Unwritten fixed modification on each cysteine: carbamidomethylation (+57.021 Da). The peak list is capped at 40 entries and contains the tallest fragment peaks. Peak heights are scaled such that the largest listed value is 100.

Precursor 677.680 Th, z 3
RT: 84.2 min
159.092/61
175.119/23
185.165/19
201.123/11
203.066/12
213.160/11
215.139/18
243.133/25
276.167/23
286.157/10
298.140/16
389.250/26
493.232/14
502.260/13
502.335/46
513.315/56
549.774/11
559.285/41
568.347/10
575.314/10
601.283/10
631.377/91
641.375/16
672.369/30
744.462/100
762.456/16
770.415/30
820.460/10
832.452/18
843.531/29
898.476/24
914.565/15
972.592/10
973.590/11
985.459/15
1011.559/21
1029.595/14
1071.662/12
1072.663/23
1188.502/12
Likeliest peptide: DSLDGLGTNEDAVIEILTR [99%]
Modifications: none; Formula: C85H143N23O34; Theoretical neutral mass: 2030.0168 Da; Matched intensity: 52%; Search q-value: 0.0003; Source protein: Annexin (PSYICH_LOCUS1596, A0A9P0CGE6); Protein positions: 317-335; Taxon: Psylliodes chrysocephalus; Neutral mass: 2030.018 Da; Order not fixed by the main ion series: D1-S2, L3-L6, G7-E10
Fragment annotation: 175.119 -> y1, 185.165 -> int VI-CO, 201.123 -> int SL, 203.066 -> b2, 213.160 -> int VI, 215.139 -> int LT, 243.133 -> int IE, 276.167 -> y2, 298.140 -> b3-H2O, 389.250 -> y3, 502.335 -> y4, 601.283 -> b6, 631.377 -> y5, 744.462 -> y6, 843.531 -> y7, 914.565 -> y8, 1029.595 -> y9, 1188.502 -> b12

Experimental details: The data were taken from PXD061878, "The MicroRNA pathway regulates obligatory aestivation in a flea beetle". Species sampled: Psylliodes chrysocephalus. Recorded for this sample: material: whole body, adult females (pool of 4). Peptides were generated by digestion with trypsin. Fragment spectra were generated by HCD and measured on Q Exactive.